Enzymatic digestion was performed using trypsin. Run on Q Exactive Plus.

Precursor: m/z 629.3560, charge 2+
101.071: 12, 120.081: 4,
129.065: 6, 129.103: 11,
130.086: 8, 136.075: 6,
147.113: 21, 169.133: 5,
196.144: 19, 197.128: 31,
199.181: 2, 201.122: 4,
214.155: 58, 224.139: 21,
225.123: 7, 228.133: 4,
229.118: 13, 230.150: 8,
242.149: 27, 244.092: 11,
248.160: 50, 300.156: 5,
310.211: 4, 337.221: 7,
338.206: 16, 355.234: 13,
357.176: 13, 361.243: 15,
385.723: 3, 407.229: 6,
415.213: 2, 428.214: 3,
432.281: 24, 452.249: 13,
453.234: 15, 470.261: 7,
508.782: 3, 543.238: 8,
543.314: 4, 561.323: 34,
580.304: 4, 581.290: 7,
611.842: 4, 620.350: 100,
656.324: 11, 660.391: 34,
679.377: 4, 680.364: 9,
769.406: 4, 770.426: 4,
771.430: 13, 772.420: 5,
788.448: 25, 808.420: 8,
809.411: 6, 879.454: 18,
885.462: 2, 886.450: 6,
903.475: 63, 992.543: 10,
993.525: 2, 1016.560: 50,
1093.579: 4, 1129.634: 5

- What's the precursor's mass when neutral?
  Multiplying (m/z − 1.00728) by 2 gives a neutral mass of 1256.697 Da.

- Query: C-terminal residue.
  The residue is lysine (K).

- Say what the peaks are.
  - y1, 147.11
- y2, 248.16
- y3, 361.24
- y4, 432.28
- y5, 561.32
- y6, 660.39
- y7, 788.45
- y8, 903.48
- y9, 1016.56
- y9^2, 508.78
- y10, 1129.63
- b2, 242.15
- b3, 355.23
- b4, 470.26
- y1-H2O, 129.10
- y1-NH3, 130.09
- y2-H2O, 230.15
- y5-H2O, 543.31
- y7-NH3, 771.43
- y7-H2O^2, 385.72
- y8-H2O, 885.46
- y8-NH3, 886.45
- b2-H2O, 224.14
- b2-NH3, 225.12
- b3-H2O, 337.22
- b3-NH3, 338.21
- b4-NH3, 453.23
- b5-H2O, 580.30
- b5-NH3, 581.29
- b6-H2O, 679.38
- b6-NH3, 680.36
- b7-H2O, 808.42
- b8-H2O, 879.45
- b9-H2O, 992.54
- b9-NH3, 993.53
- b10-H2O, 1093.58
- a1, 101.07
- a2, 214.16
- precursor-H2O^2, 620.35
- internal LD-CO, 201.12
- internal QV, 228.13
- internal LD, 229.12
- internal DQ, 244.09
- internal VEA, 300.16
- internal LDQ, 357.18
- internal QVEA, 428.21

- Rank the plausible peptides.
  QLLDQVEAITK
Assignment confidence: 99%
Alternative assignments: none

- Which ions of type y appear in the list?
  y1, y2, y3, y4, y5, y6, y7, y8, y9 and y10.

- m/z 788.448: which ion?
  The peak at m/z 788.448 is y7: the last 7 residues (QVEAITK), charge 1+.